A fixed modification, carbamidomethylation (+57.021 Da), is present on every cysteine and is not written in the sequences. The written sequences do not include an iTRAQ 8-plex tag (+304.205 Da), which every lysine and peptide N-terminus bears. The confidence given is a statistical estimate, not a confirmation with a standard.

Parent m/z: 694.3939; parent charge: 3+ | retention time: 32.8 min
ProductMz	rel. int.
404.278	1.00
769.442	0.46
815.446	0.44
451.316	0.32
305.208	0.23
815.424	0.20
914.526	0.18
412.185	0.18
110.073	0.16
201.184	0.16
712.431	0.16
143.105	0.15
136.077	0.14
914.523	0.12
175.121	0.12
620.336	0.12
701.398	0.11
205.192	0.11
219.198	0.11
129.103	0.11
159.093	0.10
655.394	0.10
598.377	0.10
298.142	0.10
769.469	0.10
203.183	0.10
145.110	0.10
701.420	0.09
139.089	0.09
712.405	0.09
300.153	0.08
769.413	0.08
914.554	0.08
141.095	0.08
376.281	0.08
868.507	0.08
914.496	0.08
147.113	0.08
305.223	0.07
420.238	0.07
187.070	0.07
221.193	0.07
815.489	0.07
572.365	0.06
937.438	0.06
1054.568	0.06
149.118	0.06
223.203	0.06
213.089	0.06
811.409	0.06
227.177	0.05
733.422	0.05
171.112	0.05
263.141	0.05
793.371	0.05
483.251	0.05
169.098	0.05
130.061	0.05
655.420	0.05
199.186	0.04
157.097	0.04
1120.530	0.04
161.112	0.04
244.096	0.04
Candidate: VPAENVLGEVGGGFK
Conf.: firm
Modified residues: only the fixed ones; Molecular formula: C80[13C]14H153N23[15N]2O27; Calculated monoisotopic mass: 2080.1778 Da; Error: -8.6 ppm; Intensity explained: 48%; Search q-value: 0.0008; From protein: Very long-chain specific acyl-CoA dehydrogenase, mitochondrial (ACADVL, A0ABI7XNW4); Species: Felis catus; Measured neutral mass: 2080.160 Da
Peak assignments: 129.103: int. VG-CO | 157.097: int. VG | 171.112: int. LG | 187.070: int. GE | 300.153: int. LGE | 305.208: intact tag | 376.281: a1 | 404.278: b1 | 451.316: y1 | 572.365: b3 | 598.377: y2 | 655.420: y3 | 701.420: b4 | 712.431: y4 | 769.442: y5 | 815.446: b5 | 868.507: y6 | 914.526: b6 | 1054.568: y8

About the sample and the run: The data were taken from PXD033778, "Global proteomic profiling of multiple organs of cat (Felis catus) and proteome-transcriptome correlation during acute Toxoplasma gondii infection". Sample species: Felis catus. The sample: time: 7 days post-infection. The enzyme used for digestion was trypsin. Instrument for these spectra: TripleTOF 5600.